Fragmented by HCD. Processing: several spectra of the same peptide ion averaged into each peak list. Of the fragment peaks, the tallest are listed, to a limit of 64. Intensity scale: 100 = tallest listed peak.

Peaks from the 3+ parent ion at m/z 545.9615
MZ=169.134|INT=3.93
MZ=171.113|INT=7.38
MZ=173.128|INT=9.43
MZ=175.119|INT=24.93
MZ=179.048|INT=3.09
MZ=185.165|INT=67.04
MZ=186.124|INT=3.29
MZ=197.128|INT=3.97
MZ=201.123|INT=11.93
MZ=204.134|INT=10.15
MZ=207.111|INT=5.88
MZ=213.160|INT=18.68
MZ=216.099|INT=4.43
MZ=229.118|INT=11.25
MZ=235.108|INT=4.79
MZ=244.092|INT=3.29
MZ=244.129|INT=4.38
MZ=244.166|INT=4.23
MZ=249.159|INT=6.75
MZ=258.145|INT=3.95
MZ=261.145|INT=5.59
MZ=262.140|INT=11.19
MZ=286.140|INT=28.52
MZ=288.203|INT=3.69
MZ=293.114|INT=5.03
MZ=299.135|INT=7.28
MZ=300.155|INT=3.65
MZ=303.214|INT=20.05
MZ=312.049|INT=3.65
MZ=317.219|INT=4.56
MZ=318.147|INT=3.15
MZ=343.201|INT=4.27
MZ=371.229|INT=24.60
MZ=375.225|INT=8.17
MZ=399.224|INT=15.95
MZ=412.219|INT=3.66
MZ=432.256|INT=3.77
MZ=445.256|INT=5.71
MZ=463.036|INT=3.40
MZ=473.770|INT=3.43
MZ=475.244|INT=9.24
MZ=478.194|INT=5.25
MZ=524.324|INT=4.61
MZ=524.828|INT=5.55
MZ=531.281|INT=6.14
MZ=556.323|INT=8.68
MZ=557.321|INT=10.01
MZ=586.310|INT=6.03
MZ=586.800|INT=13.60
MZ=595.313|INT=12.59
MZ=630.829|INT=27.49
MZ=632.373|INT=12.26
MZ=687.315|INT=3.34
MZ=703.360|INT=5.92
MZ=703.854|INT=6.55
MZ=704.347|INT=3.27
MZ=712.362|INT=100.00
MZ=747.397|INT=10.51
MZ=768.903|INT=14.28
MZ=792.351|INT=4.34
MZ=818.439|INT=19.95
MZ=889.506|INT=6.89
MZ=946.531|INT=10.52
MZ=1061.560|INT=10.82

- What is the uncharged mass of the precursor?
  The expression (m/z − 1.00728) × 3 evaluates to 1634.863 Da.

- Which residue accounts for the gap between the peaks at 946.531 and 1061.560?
  That is a gap of 115.029, so it matches aspartate (D) (residue mass 115.027).

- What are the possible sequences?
  1. VIYAQDKADSLEKR (99%)

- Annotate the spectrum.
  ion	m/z
int. SL-CO	173.128
y1	175.119
a2	185.165
int. SL	201.123
int. YA-CO	207.111
b2	213.160
int. QD-CO	216.099
int. YA	235.108
int. QD	244.092
int. DK	244.129
int. EK	258.145
y2	303.214
int. LEK	371.229
y3	432.256
y8²⁺	473.770
y12³⁺	475.244
int. YAQD	478.194
y9²⁺	531.281
y10-H2O²⁺	586.310
y10-NH3²⁺	586.800
y10²⁺	595.313
y11²⁺	630.829
y5	632.373
y12-H2O²⁺	703.360
y12-NH3²⁺	703.854
y12-NH3²⁺ 13C	704.347
y12²⁺	712.362
y6	747.397
y13²⁺	768.903
b7	818.439
y8	946.531
y9	1061.560